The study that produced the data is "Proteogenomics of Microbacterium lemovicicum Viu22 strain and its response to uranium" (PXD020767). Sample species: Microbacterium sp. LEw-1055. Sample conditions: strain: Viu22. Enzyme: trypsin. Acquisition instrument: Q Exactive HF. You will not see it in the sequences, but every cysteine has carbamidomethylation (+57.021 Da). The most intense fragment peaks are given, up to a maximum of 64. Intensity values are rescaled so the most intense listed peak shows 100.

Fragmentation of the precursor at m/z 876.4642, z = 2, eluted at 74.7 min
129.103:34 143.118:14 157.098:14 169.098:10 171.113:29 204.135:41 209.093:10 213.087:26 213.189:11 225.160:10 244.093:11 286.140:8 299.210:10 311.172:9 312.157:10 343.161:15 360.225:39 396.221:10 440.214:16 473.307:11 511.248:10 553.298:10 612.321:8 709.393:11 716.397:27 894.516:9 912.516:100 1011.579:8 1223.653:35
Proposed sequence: VGLGDSPDVPVNEIGVGK - fairly confident, 90%
Calculated monoisotopic mass: 1750.9101 Da; Intensity explained: 86%; Bonds covered: 8 of 17; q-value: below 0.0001; Neutral mass: 1750.914 Da; Order not shown by the fragments: V1-G2, L3-S6, P7-D8, P10-V11, N12-E13, G15-V16, G17-K18
Annotation: 204.135 y2 +GK, 360.225 y4 +GV, 473.307 y5 +I, 716.397 y7 +NE, 912.516 y9 +PV, 1011.579 y10 +V, 1223.653 y12 +PD, 157.098 b2 +VG, 894.516 y9-H2O, 511.248 b6-H2O, 129.103 a2, 143.118 GL-CO internal, 171.113 GL internal, 213.087 PD internal, 244.093 NE internal, 286.140 LGD internal, 311.172 PVN internal, 312.157 PDV internal, 343.161 VNE internal, 440.214 PVNE internal, 553.298 PVNEI internal